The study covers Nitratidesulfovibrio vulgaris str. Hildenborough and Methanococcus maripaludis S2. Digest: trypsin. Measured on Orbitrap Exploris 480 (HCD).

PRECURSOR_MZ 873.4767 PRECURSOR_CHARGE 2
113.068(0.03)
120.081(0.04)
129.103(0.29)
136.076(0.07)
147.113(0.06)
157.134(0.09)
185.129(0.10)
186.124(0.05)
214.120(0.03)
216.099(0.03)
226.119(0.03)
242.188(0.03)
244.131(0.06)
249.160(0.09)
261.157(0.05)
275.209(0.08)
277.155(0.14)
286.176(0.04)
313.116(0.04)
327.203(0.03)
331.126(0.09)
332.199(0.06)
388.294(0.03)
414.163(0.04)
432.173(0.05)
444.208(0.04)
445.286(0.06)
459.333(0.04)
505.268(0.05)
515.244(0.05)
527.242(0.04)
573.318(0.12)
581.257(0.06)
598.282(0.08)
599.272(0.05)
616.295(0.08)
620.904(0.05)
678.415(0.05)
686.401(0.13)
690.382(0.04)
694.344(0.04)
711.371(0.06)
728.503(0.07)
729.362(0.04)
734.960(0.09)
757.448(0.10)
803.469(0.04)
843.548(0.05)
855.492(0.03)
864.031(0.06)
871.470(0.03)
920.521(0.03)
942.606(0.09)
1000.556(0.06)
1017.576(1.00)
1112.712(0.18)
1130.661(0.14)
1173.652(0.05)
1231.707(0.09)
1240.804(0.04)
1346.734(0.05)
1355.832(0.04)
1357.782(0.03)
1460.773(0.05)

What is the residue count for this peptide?
Residues: 16.

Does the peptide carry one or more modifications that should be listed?
No, nothing to report.

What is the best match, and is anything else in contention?
ALTNDTLPYALQIANK (0.99)

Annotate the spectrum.
129.103	y1-H2O
136.076	imm Y
147.113	y1
157.134	a2
185.129	b2
216.099	internal TN
244.131	y2-NH3
261.157	y2
286.176	b3
313.116	internal TND-H2O
331.126	internal TND
432.173	internal TNDT
444.208	internal LTND
515.244	b5
598.282	b6-H2O
599.272	b6-NH3
616.295	b6
711.371	b7-H2O
757.448	y7
920.521	y8
1000.556	y9-NH3
1017.576	y9
1130.661	y10
1231.707	y11
1346.734	y12
1460.773	y13